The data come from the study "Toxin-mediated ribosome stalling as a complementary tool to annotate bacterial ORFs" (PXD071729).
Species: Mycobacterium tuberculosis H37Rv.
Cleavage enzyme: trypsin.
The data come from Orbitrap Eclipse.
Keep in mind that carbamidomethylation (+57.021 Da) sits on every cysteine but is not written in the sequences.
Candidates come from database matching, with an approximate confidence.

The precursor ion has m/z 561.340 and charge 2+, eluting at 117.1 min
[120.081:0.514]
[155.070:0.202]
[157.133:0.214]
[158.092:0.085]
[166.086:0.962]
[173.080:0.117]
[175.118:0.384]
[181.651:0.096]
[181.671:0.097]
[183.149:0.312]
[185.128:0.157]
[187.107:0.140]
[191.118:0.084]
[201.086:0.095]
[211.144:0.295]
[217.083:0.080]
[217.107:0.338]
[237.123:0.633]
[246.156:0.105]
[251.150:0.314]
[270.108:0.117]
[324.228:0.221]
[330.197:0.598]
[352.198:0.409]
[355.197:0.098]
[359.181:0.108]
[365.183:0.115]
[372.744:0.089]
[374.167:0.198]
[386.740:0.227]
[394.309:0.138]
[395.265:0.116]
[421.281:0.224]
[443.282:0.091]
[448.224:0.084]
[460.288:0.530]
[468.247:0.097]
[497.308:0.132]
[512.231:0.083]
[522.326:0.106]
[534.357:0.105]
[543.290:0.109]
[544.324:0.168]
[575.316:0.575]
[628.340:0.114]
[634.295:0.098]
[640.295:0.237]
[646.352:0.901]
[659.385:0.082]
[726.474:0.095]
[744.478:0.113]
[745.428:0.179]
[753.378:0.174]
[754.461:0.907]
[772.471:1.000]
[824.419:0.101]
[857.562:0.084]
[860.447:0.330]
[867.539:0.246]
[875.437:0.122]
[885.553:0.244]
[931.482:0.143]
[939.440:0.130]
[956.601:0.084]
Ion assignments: y1 +F = 166.086, y2 +A = 237.123, b2 +LH = 251.150, b3 +T = 352.198, b6 +PLP = 659.385, b6 2+ = 330.197, b7 +L = 772.471, b7 2+ = 386.740, b8 +L = 885.553, b8 2+ = 443.282, b9 +A = 956.601, b5-H2O = 544.324, b7-H2O = 754.461, b8-H2O = 867.539, a7 = 744.478, a8 = 857.562, int(LA-CO) = 157.133, int(PL-CO) = 183.149, int(LA) = 185.128, int(PL) = 211.144, int(LPL) = 324.228, int(PLLA) = 395.265, int(PLPL) = 421.281, immonium F = 120.081
Peptide call: LHTPLPLLAF
Conf.: 0.99
Mods: none
Formula: C56H88N12O12
Matched intensity: 54%
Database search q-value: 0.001
Source protein: Pyruvate kinase (pyk, P9WKE5)
Location: 386-395
Cleavage: one end was not made by the enzyme